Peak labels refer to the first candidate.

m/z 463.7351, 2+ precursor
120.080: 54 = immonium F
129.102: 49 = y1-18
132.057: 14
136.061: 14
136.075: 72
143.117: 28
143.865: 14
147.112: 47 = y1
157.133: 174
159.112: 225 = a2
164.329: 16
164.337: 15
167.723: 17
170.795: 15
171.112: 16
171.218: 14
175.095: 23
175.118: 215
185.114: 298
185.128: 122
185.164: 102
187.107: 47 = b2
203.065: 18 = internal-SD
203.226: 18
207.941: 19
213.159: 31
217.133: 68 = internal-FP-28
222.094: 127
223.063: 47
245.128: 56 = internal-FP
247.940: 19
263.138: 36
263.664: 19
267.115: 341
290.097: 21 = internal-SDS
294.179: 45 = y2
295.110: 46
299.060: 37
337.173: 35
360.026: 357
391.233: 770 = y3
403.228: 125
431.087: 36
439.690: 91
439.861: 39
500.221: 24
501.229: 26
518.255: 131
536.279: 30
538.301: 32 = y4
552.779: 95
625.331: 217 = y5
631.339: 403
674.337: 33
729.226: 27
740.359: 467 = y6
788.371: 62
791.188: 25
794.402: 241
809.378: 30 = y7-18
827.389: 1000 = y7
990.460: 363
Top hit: VSDSFPFK (99%)
Modified residues: none
Formula: C44H63N9O13
Calculated monoisotopic mass: 925.4545 Da
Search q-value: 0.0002
Order not fixed by the main ion series: none

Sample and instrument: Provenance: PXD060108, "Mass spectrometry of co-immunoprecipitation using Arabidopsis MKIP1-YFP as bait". Source species: Arabidopsis thaliana. The sample: strain: Col-0; extract: anti-YFP co-immunoprecipitate. Digestion enzyme: trypsin. Acquisition was done on Q Exactive. Fragment m/z values are singly charged equivalents where a charge could be assigned, and as recorded otherwise.